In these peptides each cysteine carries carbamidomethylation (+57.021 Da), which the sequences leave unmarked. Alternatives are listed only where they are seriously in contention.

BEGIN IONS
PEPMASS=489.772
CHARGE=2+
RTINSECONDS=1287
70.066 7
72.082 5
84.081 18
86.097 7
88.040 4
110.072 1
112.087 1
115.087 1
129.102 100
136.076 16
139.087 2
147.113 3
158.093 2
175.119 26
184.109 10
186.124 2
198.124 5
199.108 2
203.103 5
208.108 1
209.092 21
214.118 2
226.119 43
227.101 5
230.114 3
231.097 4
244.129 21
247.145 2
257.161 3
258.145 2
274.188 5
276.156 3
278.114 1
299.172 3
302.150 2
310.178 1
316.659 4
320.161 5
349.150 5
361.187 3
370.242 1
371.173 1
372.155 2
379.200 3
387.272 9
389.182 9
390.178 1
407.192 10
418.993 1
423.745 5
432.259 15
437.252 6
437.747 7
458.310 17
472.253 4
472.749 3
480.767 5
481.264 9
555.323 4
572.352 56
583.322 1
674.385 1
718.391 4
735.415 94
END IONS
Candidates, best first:
1) DKYNALVR (prob. 99%)
Elemental formula: C43H71N13O13
Explained intensity: 65%
From protein: Transcription termination factor Rho (rho, Q0RD98)
Species: Frankia alni
Observed mass: 977.529 Da
What each peak is:
imm. V 72.082
imm. K-NH3 84.081
imm. L/I 86.097
a1+ 88.040
imm. R-NH3 112.087
imm. Y 136.076
y1-NH3+ 158.093
y1+ 175.119
b2-H2O+ 226.119
b2-NH3+ 227.101
b2+ 244.129
y2-NH3+ 257.161
y2+ 274.188
internal-YN 278.114
internal-NAL 299.172
internal-YNA 349.150
y3-NH3+ 370.242
a3+ 379.200
y3+ 387.272
b3-H2O+ 389.182
b3+ 407.192
y7-NH3++ 423.745
y7++ 432.259
y4+ 458.310
parent-H2O++ 480.767
parent-NH3++ 481.264
y5-NH3+ 555.323
y5+ 572.352
y6-NH3+ 718.391
y6+ 735.415

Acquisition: The origin of the sample is Frankia alni ACN14a. Experimental condition: strain: ACN14a. Peptides were produced with trypsin as the protease. Data were collected on Q Exactive.